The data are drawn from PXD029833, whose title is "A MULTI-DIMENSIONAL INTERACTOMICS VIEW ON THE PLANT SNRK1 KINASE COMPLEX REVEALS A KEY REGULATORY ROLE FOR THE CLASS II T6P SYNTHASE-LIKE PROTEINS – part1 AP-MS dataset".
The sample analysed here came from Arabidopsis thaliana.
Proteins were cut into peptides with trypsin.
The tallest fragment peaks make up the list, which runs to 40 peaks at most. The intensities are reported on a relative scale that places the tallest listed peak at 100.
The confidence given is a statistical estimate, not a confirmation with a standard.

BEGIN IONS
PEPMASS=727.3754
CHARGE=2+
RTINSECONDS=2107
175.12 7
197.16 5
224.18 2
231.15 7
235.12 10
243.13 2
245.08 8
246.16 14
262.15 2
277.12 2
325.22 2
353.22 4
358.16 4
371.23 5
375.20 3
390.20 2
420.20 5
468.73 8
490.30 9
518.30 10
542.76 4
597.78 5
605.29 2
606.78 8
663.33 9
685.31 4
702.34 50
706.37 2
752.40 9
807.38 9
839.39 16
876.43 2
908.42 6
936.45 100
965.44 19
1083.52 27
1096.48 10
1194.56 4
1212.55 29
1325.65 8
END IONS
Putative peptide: KIEFPHPTEEAR [0.99]
Mods: none; Calculated mass: 1452.7361 Da; Error: +0.1 ppm; Cleavages seen: 10 of 11; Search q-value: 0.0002; Neutral mass: 1452.736 Da; Residues whose order the peaks leave open: T8-E9
Assignments: 175.12 -> y1, 224.18 -> b2-H2O, 235.12 -> int PH, 243.13 -> int IE, 246.16 -> y2, 277.12 -> int EF, 353.22 -> b3-H2O, 371.23 -> b3, 375.20 -> y3, 390.20 -> int IEF, 420.20 -> y7^2, 468.73 -> y8^2, 490.30 -> a4, 518.30 -> b4, 597.78 -> y10-H2O^2, 605.29 -> y5, 606.78 -> y10^2, 663.33 -> y11^2, 685.31 -> y6-NH3, 702.34 -> y6, 752.40 -> b6, 839.39 -> y7, 936.45 -> y8, 1083.52 -> y9, 1194.56 -> y10-H2O, 1212.55 -> y10, 1325.65 -> y11